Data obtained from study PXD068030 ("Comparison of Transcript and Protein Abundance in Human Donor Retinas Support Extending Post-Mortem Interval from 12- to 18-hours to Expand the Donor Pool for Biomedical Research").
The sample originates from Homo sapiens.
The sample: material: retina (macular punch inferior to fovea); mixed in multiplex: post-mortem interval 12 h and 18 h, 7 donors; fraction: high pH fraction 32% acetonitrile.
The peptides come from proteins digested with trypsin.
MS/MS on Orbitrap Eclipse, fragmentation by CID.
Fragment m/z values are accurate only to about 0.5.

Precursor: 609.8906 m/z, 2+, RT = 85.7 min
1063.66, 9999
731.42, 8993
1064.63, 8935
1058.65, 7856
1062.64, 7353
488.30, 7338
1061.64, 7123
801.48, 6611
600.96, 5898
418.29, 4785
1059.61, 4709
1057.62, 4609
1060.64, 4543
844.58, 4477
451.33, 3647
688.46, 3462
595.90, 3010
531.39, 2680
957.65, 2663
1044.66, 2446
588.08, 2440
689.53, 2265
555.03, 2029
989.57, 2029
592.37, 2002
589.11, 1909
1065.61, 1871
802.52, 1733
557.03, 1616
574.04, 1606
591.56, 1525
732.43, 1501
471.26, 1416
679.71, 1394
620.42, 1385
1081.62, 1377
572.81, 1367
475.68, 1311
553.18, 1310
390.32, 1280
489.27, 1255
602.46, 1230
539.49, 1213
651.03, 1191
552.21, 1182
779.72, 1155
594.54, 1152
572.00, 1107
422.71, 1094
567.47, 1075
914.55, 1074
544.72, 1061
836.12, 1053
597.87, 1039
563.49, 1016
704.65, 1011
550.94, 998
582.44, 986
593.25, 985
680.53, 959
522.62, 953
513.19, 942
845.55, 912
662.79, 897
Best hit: [TMTpro]-LIAELLSR, 0.50; [TMTpro]-ILAEILSR, 0.50
Leucine and isoleucine cannot be told apart here.
Measured neutral mass: 1217.767 Da
Peak annotations (best match): a1 at 390.32, b1 at 418.29, y4-NH3 at 471.26, y4 at 488.30, y4 iso1 at 489.27, b2 at 531.39, precursor-H2O^2+ at 600.96, b3 at 602.46, y6 at 688.46, b4 at 731.42, b4 iso1 at 732.43, y7 at 801.48, y7 iso1 at 802.52, b5 at 844.58, b5 iso1 at 845.55, b6 at 957.65, b7 at 1044.66